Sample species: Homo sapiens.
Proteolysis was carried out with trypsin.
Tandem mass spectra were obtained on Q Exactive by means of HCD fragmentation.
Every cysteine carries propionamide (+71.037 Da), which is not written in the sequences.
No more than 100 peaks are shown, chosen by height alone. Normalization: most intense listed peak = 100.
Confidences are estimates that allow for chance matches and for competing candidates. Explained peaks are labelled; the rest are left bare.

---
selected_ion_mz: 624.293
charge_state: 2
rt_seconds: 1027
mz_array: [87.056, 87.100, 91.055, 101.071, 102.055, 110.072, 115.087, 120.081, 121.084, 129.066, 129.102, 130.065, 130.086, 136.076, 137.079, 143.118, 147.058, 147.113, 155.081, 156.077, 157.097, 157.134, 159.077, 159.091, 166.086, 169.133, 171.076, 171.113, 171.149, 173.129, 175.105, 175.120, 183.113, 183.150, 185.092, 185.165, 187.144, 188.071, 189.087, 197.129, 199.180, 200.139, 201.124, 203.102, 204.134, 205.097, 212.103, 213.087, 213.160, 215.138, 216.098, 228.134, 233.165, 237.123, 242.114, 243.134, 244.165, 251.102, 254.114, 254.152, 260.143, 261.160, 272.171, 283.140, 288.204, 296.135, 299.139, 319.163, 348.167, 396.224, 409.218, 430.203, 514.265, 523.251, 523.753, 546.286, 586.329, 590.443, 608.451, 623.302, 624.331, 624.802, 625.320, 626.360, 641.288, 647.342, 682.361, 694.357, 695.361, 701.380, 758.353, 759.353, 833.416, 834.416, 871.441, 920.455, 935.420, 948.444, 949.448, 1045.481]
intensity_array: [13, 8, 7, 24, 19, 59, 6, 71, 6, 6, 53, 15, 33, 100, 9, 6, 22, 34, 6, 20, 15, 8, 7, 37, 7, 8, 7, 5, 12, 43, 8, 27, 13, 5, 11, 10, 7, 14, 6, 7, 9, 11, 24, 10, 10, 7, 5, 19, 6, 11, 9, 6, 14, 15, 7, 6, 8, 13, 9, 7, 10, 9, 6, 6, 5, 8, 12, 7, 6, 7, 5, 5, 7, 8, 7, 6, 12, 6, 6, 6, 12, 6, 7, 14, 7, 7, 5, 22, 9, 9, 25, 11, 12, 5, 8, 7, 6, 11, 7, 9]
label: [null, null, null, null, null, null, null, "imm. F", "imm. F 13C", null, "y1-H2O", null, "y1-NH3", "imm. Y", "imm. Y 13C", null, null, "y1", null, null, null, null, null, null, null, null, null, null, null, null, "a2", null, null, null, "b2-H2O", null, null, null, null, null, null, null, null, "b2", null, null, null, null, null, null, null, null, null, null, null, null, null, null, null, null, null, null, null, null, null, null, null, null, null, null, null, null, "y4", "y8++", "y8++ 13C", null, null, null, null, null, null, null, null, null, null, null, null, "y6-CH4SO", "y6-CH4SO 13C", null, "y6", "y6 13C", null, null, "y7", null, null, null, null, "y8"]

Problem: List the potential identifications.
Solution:
1) TTCLPM[Oxidation]FGYK (confidence 99%)

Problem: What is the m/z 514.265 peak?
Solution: The ion y4 accounts for m/z 514.265: the last 4 residues (FGYK), charge 1+.

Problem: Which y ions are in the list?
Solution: y1, y4, y6, y7 and y8.